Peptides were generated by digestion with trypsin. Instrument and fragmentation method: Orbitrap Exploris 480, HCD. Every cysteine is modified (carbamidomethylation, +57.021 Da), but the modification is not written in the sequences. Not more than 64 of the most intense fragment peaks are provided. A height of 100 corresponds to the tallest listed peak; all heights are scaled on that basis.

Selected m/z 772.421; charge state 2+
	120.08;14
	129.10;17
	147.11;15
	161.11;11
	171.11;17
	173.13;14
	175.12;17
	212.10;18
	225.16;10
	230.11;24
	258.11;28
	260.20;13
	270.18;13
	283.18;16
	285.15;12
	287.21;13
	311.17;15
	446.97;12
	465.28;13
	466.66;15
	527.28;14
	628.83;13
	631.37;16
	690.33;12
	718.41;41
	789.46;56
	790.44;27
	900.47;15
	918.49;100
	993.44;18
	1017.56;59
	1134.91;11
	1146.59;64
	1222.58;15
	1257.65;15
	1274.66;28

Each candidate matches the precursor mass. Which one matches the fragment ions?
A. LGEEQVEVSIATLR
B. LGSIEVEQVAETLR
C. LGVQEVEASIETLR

C (LGVQEVEASIETLR).

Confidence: 99%
What each peak is: y8 at 918.49; y10 at 1146.59; y9 at 1017.56; y7 at 789.46; y6 at 718.41; y11 at 1274.66; int(QE) at 258.11; int(QE-CO) at 230.11; b2 at 171.11; y1 at 175.12; y5 at 631.37; y11-NH3 at 1257.65; y8-H2O at 900.47; b5 at 527.28; b3 at 270.18; y11-H2O++ at 628.83